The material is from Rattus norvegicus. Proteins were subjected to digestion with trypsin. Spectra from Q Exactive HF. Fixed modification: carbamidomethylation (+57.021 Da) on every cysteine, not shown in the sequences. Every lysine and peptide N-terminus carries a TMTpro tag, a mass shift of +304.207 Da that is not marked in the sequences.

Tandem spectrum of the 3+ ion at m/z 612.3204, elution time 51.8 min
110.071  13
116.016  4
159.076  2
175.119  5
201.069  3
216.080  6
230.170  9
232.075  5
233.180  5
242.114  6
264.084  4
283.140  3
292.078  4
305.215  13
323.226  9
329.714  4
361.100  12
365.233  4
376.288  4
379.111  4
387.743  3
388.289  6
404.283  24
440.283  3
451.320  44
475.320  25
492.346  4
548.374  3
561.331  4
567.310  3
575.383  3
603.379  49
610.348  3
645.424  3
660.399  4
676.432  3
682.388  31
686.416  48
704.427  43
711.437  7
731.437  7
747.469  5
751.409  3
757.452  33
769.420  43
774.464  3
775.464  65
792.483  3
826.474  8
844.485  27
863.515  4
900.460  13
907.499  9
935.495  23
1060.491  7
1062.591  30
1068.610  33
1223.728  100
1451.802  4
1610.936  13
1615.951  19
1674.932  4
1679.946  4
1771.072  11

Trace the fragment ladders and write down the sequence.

The precursor m/z of 612.3204 at charge 3+ translates to a neutral mass of 1833.939 Da.

For the y series, read from the C-terminus and start from water plus a proton (19.018):
y1 451.320: +432.302 = K(+304.21)
y3 682.388: +231.068 = maybe A + C(+57.02); order not shown
y4 769.420: +87.032 = S
y5 900.460: +131.040 = M
y6 1060.491: +160.031 = C(+57.02)
Taking the last y ion from MH+ leaves 774.46 = residues not identified by this step

b series read N-terminus first; origin at a proton (1.007):
b1 404.283: +403.276 = V with the terminal +304.21
b2 475.320: +71.037 = A
b3 603.379: +128.059 = Q
b4 704.427: +101.048 = T
b5 775.464: +71.037 = A
b6 935.495: +160.031 = C(+57.02)

That gives VAQTACMS[231.068 Da]K; these steps do not settle the rest.

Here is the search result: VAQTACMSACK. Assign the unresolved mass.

231.068 = AC(cam) (calculated 231.068)
The whole peptide comes to 1833.940 Da, against 1833.939 measured.

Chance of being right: 0.99
Fragment annotation: 159.076 is SA internal, 232.075 is AC internal, 264.084 is CM-CO internal, 292.078 is CM internal, 305.215 is intact tag, 361.100 is CMS-H2O internal, 376.288 is a1, 379.111 is CMS internal, 404.283 is b1, 451.320 is y1, 475.320 is b2, 575.383 is a3, 603.379 is b3, 676.432 is a4, 682.388 is y3, 686.416 is b4-H2O, 704.427 is b4, 747.469 is a5, 751.409 is y4-H2O, 757.452 is b5-H2O, 769.420 is y4, 775.464 is b5, 900.460 is y5, 907.499 is a6, 935.495 is b6, 1060.491 is y6